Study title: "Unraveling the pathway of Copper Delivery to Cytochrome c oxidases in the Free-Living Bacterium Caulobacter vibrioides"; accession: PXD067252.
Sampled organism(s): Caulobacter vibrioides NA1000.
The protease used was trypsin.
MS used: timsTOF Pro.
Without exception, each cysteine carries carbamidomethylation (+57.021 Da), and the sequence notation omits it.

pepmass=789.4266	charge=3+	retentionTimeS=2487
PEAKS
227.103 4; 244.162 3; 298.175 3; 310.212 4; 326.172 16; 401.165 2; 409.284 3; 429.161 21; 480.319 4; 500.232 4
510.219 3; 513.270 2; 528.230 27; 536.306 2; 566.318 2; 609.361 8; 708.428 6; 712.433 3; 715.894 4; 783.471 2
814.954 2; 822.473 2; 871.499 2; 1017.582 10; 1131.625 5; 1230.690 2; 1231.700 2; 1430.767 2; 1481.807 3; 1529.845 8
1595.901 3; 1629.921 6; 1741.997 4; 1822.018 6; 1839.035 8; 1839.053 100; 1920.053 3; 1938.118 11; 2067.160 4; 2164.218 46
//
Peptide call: SDPEVPLVVAEVNPHALQNIPK - 99%
Modified residues: none
Chemical formula: C106H172N28O33
Matched intensity: 89%
Cleavages seen: 14 of 21
Source protein: Aspartate-semialdehyde dehydrogenase (asd, A0A0H3CDS9)
Taxon: Caulobacter vibrioides
Stretches of unproven order: S1-D2, A10-E11, P14-H15, L17-I20, P21-K22
Fragment ions: 244.162: y2 +PK | 712.433: y6 | 783.471: y7 +A | 1017.582: y9 +PH | 1131.625: y10 +N | 566.318: y10 2+ | 1230.690: y11 +V | 1430.767: y13 +AE | 715.894: y13 2+ | 1529.845: y14 +V | 814.954: y15 2+ +V | 1741.997: y16 +L | 871.499: y16 2+ | 1839.053: y17 +P | 1938.118: y18 +V | 2067.160: y19 +E | 2164.218: y20 +P | 429.161: b4 | 528.230: b5 +V | 1822.018: y17-NH3 | 510.219: b5-H2O | 401.165: a4 | 500.232: a5 | 227.103: int. PE | 310.212: int. VPL | 326.172: int. PEV | 480.319: int. PLVVA | 536.306: int. PEVPL | 609.361: int. PLVVAE | 1231.700: y11 isotope